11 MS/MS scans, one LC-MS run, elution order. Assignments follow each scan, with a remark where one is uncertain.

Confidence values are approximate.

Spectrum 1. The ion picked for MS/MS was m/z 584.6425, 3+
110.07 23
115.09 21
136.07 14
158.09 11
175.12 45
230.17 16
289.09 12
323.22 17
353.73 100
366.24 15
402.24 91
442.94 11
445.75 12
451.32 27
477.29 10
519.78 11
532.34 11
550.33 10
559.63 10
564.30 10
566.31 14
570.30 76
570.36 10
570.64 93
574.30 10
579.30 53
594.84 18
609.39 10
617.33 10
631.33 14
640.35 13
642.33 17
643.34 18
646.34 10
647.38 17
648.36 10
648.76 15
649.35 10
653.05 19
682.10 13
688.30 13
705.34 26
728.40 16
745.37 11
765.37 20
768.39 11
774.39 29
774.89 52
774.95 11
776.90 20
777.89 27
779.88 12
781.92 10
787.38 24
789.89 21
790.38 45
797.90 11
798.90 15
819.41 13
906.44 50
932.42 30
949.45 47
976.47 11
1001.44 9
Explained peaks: y1 175.12; y7 705.34; b3 532.34; b5 2+ 402.24; b6 2+ 445.75; y1-NH3 158.09; y7-NH3 688.30
Rank 1: (+304.21)-LGGRDSRSGSPMAR at M+1, probability 35%

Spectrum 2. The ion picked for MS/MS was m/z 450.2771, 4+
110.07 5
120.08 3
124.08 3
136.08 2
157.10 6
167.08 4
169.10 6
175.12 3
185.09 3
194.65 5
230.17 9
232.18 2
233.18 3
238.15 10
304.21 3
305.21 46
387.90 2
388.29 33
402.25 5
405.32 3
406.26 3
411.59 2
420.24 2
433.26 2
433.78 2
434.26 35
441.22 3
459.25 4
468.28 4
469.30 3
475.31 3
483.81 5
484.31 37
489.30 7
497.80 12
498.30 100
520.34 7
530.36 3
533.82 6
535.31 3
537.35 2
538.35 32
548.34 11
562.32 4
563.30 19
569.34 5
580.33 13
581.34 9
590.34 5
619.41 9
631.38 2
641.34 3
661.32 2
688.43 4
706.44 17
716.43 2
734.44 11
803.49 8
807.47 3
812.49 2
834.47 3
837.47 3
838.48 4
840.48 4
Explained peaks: y2 538.35; y4 706.44; y5 803.49; y5 2+ 402.25; b1 434.26; b2 563.30; b3 2+ 498.30; b5 2+ 581.34; y2-H2O 520.34; y3-H2O 619.41; y4-H2O 688.43; b3-H2O 2+ 489.30; a1 406.26; a2 535.31; internal PS(-18.01) 167.08; internal S(-18.01)V 169.10; internal K(+304.21)P 530.36; tag ion 305.21
Rank 1: (+304.21)-EEK(+304.21)PS(-18.01)VSK(+304.21), probability 55%; or (+304.21)-EEK(+304.21)PSVS(-18.01)K(+304.21), probability 20%
The doubt is over which residue is modified.

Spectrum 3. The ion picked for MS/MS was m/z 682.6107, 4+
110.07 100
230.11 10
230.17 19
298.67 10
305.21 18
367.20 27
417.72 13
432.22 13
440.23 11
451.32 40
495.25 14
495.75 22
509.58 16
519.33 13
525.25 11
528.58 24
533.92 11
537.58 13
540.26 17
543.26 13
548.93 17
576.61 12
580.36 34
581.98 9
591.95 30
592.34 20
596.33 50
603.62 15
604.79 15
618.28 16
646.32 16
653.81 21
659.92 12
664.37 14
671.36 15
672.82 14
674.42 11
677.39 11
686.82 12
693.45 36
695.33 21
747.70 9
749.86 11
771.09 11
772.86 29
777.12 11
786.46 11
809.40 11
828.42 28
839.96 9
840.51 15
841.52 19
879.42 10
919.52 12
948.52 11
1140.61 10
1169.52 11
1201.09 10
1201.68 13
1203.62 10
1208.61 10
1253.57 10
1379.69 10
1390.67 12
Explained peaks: y1 451.32; y2 580.36; y3 693.45; y4 840.51; b2 596.33; b3 2+ 367.20; b5 2+ 495.75; b8 2+ 653.81; b10 2+ 772.86; b12 3+ 591.95; b9-H2O 2+ 695.33; immonium H 110.07; tag ion 305.21; y4 13C 841.52
Rank 1: (+304.21)-YQHEQMNATHTQLFLEK(+304.21) at M+1, probability 99%
Molecular formula: C109[13C]14H190N28[15N]4O35S; Explained intensity: 42%

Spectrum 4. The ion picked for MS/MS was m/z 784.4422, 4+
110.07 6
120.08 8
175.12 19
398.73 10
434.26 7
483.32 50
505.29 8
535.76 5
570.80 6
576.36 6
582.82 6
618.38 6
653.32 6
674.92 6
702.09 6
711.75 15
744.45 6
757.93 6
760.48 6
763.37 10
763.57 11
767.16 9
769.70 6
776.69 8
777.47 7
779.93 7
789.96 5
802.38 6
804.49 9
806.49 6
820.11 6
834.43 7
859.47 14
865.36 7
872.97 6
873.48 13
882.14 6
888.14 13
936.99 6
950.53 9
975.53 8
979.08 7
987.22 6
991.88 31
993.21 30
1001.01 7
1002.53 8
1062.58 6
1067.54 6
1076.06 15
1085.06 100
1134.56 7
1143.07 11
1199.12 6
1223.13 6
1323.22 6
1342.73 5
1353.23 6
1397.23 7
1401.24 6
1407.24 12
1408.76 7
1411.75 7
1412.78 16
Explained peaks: y1 175.12; y7 744.45; y8 873.48; y9 1002.53; y12 1342.73; y17 2+ 936.99; y18 2+ 1001.01; y20 2+ 1085.06; y22 2+ 1199.12; b3 2+ 483.32; b7 2+ 674.92; b19 3+ 888.14; b22 3+ 987.22; y20-H2O 2+ 1076.06; b19-NH3 2+ 1323.22; p-NH3 4+ 779.93
Rank 1: (+304.21)-K(+304.21)LDPAQSASRENLLEEQGSIALR at M+1, probability 99%
Molecular formula: C122[13C]14H231N35[15N]4O44; Explained intensity: 40%

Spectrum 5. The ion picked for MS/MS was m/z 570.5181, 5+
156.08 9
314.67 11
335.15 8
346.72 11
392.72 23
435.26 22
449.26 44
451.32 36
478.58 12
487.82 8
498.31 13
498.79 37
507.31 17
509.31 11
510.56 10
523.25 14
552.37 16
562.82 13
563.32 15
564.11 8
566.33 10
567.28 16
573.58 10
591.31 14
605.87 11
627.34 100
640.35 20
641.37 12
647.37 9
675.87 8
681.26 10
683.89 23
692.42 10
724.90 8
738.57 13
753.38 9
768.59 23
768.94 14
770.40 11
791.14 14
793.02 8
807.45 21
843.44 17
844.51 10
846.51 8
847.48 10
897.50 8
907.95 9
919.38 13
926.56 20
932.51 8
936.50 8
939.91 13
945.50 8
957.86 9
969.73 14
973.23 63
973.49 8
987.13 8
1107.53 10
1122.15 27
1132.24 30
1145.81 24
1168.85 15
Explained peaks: y1 451.32; y2 552.37; b3 2+ 314.67; b5 2+ 392.72; b6 897.50; b6 2+ 449.26; b7 2+ 498.79; b8 2+ 562.82; b9 2+ 627.34; b10 2+ 683.89; b12 2+ 768.94; b13 2+ 847.48; y4-H2O 692.42; y4-H2O 2+ 346.72; y5-H2O 807.45; b8 2+ 13C 563.32
Rank 1: (+304.21)-EGHVGLVQELLGR(+0.98)GSSVDSATK(+304.21), probability 85%
Molecular formula: C110[13C]14H208N30[15N]4O41; Explained intensity: 37%

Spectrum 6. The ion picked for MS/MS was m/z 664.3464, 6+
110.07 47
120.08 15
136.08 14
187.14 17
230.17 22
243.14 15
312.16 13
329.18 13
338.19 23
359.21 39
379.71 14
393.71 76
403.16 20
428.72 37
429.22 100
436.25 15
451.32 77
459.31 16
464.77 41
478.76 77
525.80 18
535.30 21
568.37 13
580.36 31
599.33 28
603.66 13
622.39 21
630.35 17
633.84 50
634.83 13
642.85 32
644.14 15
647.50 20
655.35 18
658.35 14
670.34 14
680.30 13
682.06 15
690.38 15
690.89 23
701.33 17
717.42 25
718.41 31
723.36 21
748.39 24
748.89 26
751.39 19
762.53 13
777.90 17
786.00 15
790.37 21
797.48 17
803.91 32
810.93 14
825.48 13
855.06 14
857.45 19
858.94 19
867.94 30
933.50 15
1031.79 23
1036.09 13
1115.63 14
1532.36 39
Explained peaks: y1 451.32; y2 580.36; y3 717.42; y3 2+ 359.21; y7 1115.63; y11 2+ 748.39; b3 658.35; b4 2+ 393.71; b5 2+ 429.22; b6 2+ 478.76; b7 2+ 535.30; b8 2+ 599.33; b9 2+ 642.85; y12-NH3 2+ 803.91; y13-NH3 2+ 867.94; b9-H2O 2+ 633.84; b10-H2O 2+ 690.38; a3 630.35; internal LQS 329.18; internal IEC(+57.02) 403.16; immonium H 110.07; y11 2+ 13C 748.89
Rank 1: (+304.21)-SEHQAVLQSLSQTIEC(+57.02)LQQGGHEEGLVHEK(+304.21) at M+1, probability 90%
Molecular formula: C157[13C]14H277N45[15N]4O57S; Explained intensity: 51%

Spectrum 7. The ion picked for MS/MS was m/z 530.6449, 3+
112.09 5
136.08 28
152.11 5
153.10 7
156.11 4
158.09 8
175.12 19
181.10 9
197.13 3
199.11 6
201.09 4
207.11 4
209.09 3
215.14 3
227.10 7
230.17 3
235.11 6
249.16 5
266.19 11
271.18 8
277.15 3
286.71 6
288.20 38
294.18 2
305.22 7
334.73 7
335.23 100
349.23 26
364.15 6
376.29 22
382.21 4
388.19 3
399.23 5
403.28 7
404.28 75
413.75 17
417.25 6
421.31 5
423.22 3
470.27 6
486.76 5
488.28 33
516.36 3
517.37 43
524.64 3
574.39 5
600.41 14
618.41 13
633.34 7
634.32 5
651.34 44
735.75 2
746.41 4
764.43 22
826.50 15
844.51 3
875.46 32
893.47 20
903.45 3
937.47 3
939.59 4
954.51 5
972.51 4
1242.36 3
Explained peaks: y1 175.12; y2 288.20; y3 417.25; y4 488.28; y5 651.34; y6 764.43; y7 875.46; y8 972.51; y8 2+ 486.76; b1 404.28; b2 517.37; b3 618.41; b5 826.50; b6 939.59; y1-NH3 158.09; y2-NH3 271.18; y3-H2O 399.23; y4-H2O 470.27; y5-H2O 633.34; y5-NH3 634.32; y6-H2O 746.41; y8-H2O 954.51; b3-H2O 600.41; a1 376.29; p-H2O 3+ 524.64; internal PE(-18.01)-CO 181.10; internal LT-H2O 197.13; internal TP 199.11; internal AE 201.09; internal YA-CO 207.11; internal PE(-18.01) 209.09; internal LT 215.14; internal YA 235.11; internal LY-CO 249.16; internal LY 277.15; internal YAE 364.15; internal E(-18.01)LY 388.19; internal LTPE(-18.01) 423.22; immonium R-NH3 112.09; immonium Y 136.08; tag ion 305.22
Rank 1: (+304.21)-VLTPE(-18.01)LYAELR, probability 35%

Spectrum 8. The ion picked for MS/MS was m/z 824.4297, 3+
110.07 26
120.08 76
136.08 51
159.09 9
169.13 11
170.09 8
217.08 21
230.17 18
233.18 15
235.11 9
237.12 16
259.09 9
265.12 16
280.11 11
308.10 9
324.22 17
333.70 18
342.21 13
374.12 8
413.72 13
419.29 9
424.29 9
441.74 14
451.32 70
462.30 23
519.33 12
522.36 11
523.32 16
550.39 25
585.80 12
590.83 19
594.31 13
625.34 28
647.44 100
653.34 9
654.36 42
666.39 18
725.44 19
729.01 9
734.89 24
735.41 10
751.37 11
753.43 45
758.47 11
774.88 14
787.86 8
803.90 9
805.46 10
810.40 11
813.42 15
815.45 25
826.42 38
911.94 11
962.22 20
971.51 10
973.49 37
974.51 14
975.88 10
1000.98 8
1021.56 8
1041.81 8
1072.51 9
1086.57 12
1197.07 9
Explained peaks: y1 451.32; y2 550.39; y3 647.44; y3 2+ 324.22; b1 462.30; b2 519.33; b3 666.39; b3 2+ 333.70; b4 826.42; b4 2+ 413.72; b5 973.49; b6 1086.57; b7 2+ 594.31; y4-H2O 758.47; b7-NH3 2+ 585.80; b10-H2O 2+ 774.88; internal TY-CO 237.12; internal EE 259.09; internal TY 265.12; internal FC(+57.02)-CO 280.11; internal FC(+57.02) 308.10; internal DEE 374.12; immonium F 120.08; immonium Y 136.08
Rank 1: (+304.21)-R(+0.98)GFC(+57.02)FITYTDEEPVK(+304.21), probability 90%
Molecular formula: C100[13C]14H173N21[15N]4O33S; Explained intensity: 52%

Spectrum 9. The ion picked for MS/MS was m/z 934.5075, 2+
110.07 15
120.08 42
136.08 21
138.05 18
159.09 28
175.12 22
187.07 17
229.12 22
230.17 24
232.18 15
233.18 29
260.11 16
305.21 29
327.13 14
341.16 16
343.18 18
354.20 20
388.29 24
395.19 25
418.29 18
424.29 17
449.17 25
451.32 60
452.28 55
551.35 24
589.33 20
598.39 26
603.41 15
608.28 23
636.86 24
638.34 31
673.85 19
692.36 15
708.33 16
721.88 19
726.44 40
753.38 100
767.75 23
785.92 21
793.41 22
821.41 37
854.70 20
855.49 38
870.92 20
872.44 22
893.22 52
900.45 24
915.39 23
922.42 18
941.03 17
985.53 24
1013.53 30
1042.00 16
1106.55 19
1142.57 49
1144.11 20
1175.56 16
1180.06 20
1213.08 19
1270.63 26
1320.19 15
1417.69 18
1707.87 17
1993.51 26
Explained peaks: y1 451.32; y2 598.39; y3 726.44; y4 855.49; b1 452.28; b3 638.34; b4 753.38; b5 900.45; b6 1013.53; b7 1142.57; b8 1270.63; b9 1417.69; a1 424.29; a5 872.44; a6 985.53; internal GEDF 449.17; immonium F 120.08; tag ion 305.21
Rank 1: (+304.21)-FGEDFIEQFK(+304.21), probability 99%
Molecular formula: C76[13C]14H132N14[15N]4O24; Explained intensity: 41%

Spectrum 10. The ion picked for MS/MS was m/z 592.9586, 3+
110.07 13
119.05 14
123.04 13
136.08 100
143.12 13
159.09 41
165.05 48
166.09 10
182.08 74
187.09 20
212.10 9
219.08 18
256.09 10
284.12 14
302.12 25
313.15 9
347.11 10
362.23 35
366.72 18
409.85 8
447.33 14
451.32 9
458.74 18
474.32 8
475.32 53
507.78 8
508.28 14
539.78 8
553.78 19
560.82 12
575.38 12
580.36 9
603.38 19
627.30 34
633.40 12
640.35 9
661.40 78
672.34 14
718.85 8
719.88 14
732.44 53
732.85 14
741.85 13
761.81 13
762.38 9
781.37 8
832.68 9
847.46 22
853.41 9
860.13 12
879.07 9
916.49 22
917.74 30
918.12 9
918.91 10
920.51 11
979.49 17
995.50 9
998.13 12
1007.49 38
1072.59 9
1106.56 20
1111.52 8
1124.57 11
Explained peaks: y1 182.08; b1 362.23; b2 475.32; b3 661.40; b4 732.44; b5 847.46; b6 1007.49; b7 1106.56; a2 447.33; a3 633.40; a6 979.49; internal M(+15.99)A 219.08; immonium Y 136.08; immonium W 159.09
Rank 1: (+304.21)-GLWADC(+57.02)VM(+15.99)ATGLY, probability 99%
Molecular formula: C73[13C]7H122N16[15N]2O23S2; Explained intensity: 46%

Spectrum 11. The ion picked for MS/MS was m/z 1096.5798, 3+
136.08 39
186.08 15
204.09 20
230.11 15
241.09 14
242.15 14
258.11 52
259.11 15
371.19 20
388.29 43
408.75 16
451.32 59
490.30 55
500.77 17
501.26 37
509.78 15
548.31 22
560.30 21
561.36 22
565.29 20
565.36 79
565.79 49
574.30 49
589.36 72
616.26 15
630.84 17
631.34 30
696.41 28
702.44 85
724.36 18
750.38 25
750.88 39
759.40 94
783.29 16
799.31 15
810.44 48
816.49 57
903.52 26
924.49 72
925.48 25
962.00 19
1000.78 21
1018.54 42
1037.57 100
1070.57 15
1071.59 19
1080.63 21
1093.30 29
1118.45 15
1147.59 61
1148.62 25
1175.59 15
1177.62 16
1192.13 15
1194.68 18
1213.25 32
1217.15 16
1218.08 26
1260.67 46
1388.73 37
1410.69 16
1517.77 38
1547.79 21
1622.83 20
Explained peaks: y1 451.32; y2 565.36; y3 696.41; y4 810.44; y5 925.48; y7 1194.68; y15 2+ 1070.57; b2 490.30; b3 589.36; b4 702.44; b5 816.49; b6 903.52; b7 1018.54; b8 1147.59; b9 1260.67; b10 1388.73; b11 1517.77; y7-NH3 1177.62; a3 561.36; internal QE-CO 230.11; internal LQ 242.15; internal QE 258.11; internal ELQ 371.19; immonium Y 136.08
Rank 1: (+304.21)-GQVLNSDELQELYEGLRLN(+0.98)NMNK(+304.21) at M+1, probability 85%
Molecular formula: C129[13C]14H234N34[15N]4O47S; Explained intensity: 47%

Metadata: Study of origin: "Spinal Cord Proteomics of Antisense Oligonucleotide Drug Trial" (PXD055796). Sample organism: Homo sapiens. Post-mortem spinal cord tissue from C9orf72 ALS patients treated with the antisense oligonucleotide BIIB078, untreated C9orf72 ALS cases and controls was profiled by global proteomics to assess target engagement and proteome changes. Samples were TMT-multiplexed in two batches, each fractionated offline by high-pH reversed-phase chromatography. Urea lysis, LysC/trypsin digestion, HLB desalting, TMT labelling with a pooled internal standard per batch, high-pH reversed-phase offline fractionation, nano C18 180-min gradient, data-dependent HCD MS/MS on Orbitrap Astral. Recorded for this sample: run type: fraction series; material: spinal cord tissue; extract: high-pH reversed-phase peptide fraction; fraction: 87. Enzyme used for proteolysis: trypsin. The fragmentation method was HCD, and the measurements were made on Orbitrap Astral.